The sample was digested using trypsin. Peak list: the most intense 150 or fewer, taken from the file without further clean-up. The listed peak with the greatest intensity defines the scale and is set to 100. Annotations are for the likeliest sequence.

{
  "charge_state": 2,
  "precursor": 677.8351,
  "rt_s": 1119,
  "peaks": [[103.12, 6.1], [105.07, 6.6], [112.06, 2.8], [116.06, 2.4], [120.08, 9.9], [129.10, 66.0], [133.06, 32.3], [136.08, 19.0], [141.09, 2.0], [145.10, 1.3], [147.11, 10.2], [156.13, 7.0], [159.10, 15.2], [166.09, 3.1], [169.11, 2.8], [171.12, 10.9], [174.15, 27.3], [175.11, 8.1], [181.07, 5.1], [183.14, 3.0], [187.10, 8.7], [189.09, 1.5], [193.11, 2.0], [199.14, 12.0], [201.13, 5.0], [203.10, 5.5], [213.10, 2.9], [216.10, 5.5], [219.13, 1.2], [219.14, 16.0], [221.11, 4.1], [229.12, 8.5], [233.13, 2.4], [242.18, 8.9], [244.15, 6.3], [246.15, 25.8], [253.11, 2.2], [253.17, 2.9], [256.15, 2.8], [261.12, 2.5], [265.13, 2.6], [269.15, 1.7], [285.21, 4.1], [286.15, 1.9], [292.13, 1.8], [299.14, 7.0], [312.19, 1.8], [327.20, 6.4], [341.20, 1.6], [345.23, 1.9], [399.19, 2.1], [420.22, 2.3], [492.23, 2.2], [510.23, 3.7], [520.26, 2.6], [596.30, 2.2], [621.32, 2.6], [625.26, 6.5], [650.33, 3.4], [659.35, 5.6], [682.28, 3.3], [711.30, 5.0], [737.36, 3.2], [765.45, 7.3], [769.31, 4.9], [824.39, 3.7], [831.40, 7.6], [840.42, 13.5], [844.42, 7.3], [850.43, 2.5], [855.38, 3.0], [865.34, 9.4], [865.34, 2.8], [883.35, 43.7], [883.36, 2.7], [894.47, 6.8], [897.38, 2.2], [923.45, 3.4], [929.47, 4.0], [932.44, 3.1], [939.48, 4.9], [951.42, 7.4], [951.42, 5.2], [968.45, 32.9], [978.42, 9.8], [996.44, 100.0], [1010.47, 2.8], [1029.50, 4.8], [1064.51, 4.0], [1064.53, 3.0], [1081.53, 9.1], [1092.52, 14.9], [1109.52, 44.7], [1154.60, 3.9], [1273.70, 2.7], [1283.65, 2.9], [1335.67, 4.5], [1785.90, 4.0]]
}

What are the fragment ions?
133.06 y1 +N | 246.15 y2 +I | 510.23 b5 | 625.26 b6 +D | 682.28 b7 +G | 769.31 b8 +S | 883.35 b9 +N | 996.44 b10 +L | 1109.52 b11 +I | 229.12 y2-NH3 | 492.23 b5-H2O | 865.34 b9-H2O | 978.42 b10-H2O | 968.45 a10 | 1081.53 a11

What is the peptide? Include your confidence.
{"GEVSHDGSNLIIN": "secure"}